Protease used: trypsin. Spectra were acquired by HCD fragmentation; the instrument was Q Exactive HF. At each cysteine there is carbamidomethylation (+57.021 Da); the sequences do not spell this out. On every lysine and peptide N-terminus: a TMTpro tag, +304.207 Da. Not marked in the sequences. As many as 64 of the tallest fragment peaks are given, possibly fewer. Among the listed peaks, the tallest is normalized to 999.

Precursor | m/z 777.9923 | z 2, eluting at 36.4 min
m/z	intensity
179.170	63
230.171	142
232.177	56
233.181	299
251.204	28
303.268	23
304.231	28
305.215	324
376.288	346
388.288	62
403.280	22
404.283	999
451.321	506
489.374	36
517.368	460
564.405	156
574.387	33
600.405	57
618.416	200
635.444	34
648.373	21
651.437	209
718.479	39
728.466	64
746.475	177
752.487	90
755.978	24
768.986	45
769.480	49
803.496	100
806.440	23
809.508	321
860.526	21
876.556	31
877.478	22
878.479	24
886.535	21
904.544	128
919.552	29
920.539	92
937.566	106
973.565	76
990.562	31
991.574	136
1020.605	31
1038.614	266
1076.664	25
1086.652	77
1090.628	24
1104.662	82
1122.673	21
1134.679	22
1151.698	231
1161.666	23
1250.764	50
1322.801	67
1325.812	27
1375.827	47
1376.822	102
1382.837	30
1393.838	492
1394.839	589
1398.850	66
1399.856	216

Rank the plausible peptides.
VITQGTSLK (99%)

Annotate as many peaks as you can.
305.22 tag ion; 376.29 a1; 404.28 b1; 451.32 y1; 489.37 a2; 517.37 b2; 564.41 y2; 600.41 b3-H2O; 618.42 b3; 651.44 y3; 718.48 a4; 728.47 b4-H2O; 746.48 b4; 752.49 y4; 768.99 prec-H2O(2+); 769.48 prec-NH3(2+); 803.50 b5; 809.51 y5; 886.54 b6-H2O; 904.54 b6; 919.55 y6-H2O; 920.54 y6-NH3; 937.57 y6; 973.57 b7-H2O; 991.57 b7; 1020.61 y7-H2O; 1038.61 y7; 1076.66 a8; 1086.65 b8-H2O; 1104.66 b8; 1134.68 y8-NH3; 1151.70 y8

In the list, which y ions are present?
y1, y2, y3, y4, y5, y6, y7 and y8.